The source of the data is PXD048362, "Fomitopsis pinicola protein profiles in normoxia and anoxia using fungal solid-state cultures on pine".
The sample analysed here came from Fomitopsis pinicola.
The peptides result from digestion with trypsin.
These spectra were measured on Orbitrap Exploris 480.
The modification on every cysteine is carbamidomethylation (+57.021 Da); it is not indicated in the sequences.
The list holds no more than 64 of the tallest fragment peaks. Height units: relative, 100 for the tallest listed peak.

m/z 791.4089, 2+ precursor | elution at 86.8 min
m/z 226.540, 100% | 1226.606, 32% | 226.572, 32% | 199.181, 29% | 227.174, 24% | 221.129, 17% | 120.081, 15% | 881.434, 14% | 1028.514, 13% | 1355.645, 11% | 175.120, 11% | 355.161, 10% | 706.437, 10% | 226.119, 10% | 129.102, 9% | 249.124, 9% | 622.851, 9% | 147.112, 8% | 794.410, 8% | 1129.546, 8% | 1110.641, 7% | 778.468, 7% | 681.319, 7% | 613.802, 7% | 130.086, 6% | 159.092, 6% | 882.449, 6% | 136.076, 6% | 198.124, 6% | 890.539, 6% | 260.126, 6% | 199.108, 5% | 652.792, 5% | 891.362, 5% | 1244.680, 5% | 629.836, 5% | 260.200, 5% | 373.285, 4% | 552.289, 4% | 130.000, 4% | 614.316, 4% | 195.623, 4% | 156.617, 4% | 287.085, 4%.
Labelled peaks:
y1 175.120
y5 681.319
y6 794.410
y7 881.434
y8 1028.514
y9 1129.546
y10 1226.606
y10^2 613.802
y11 1355.645
b2 227.174
a2 199.181
imm. F 120.081
Peptide call: LLEPTFSLETFER
ID confidence: 0.99
Chemical formula: C73H112N16O23
Calculated mass: 1580.8086 Da
Intensity explained: 35%
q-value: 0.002
Source protein: Mitochondrial import inner membrane translocase subunit TIM44 (FOMPIDRAFT_1121152, S8ECS0)
Protein positions: 308-320
Observed mass: 1580.803 Da
Stretches of unproven order: E9-E12